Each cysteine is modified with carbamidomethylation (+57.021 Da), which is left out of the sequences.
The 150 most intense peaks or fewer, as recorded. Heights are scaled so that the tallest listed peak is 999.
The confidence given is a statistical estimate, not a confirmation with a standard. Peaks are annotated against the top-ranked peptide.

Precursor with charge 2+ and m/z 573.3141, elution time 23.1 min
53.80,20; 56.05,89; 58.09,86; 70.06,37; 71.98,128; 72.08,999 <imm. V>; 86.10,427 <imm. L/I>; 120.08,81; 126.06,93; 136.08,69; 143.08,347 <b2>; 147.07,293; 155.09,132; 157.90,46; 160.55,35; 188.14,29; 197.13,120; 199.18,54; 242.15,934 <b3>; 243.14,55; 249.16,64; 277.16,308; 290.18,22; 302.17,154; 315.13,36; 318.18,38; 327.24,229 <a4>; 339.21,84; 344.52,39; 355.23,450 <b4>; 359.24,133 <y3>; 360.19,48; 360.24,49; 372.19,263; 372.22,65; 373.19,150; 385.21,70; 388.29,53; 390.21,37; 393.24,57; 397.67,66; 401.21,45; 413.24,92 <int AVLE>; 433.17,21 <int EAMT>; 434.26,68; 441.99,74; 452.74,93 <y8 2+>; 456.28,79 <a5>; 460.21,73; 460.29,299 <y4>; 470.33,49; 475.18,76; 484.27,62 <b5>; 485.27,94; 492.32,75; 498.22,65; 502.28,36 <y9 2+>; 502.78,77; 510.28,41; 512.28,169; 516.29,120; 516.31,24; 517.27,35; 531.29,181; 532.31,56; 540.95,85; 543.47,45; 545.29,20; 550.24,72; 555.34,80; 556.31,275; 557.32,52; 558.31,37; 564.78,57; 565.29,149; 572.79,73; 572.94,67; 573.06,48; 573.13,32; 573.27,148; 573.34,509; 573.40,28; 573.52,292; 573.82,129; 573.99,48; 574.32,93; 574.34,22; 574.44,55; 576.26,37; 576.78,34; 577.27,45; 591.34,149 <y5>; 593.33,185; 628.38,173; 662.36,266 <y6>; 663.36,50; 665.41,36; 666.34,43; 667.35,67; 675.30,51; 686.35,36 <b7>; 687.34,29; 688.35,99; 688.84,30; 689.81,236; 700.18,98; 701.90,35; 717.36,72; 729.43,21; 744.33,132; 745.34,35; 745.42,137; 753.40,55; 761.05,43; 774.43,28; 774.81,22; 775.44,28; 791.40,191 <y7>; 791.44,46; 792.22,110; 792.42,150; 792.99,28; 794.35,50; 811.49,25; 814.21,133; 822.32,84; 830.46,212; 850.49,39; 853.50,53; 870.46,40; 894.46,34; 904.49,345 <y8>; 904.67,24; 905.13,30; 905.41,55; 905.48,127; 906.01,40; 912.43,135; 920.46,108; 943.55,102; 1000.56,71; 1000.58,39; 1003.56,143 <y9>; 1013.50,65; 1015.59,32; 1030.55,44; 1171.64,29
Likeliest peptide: AAVLEAMTALR
Probability correct: 90%
Modified residues: none
Calculated mass: 1144.6274 Da
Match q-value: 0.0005
Source protein: Delta-aminolevulinic acid dehydratase (ALAD, A0A9L0RDT1)
Organism: Equus caballus
Stretches of unproven order: A9-R11

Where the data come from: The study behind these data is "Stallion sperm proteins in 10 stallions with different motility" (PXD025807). Material from Equus caballus was analysed. The sample: material: spermatozoa; method: reversed-phase UHPLC, positive ESI, Q-TOF, auto MS/MS, label-free. Digestion protease: trypsin. Dissociation method: CID.